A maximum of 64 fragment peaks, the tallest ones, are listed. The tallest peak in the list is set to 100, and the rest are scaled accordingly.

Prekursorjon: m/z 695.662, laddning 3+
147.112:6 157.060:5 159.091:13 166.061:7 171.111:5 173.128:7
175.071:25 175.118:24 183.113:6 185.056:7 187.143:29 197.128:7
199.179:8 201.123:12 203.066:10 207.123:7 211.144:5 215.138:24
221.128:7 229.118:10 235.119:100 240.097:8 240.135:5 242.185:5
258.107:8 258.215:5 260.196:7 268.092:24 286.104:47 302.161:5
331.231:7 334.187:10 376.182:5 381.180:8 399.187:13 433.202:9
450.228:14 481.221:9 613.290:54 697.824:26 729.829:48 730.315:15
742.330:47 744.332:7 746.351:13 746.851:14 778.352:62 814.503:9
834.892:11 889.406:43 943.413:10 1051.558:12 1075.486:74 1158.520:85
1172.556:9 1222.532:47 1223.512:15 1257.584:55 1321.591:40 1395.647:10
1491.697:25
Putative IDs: {"DSTLIPHVM[Oxidation]WFEYTSSR": "confident"}
Theoretical neutral mass: 2083.9673 Da | Intensity explained: 80% | Cleavages seen: 12 of 16 | Species: Mytilus edulis | Precursor neutral mass: 2083.964 Da | Order taken from the database: D1-S2, T3-L4, T14-S16
Identified fragments: 159.09 Imm-W; 175.07 a2; 175.12 y1; 185.06 b2-H2O; 187.14 internal TL-CO; 197.13 internal TL-H2O; 203.07 b2; 207.12 internal PH-CO; 211.14 internal IP; 215.14 internal TL; 235.12 internal PH; 286.10 b3-H2O; 334.19 internal PHV; 399.19 b4-H2O; 433.20 y4-NH3; 450.23 y4; 481.22 internal PHVM[Oxidation]; 613.29 y5; 697.82 y11-CH4SO++; 729.83 y11++; 742.33 y6; 746.35 y12-CH4SO++; 746.85 y12-CH4SO++ M+1; 778.35 y12++; 834.89 y13++; 889.41 y7; 1075.49 y8; 1158.52 y9-CH4SO; 1222.53 y9; 1257.58 y10-CH4SO; 1321.59 y10; 1491.70 y12-CH4SO

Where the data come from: This sample is of Mytilus edulis origin. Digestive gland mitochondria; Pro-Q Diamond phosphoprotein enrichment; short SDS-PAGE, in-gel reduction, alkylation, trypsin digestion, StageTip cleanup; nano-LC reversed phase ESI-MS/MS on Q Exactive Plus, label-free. Conditions of this sample: material: digestive gland mitochondria; extract: phosphoprotein enrichment; treatment: hypoxia-reoxygenation (10 min anoxia, 15 min reoxygenation). Digested with trypsin.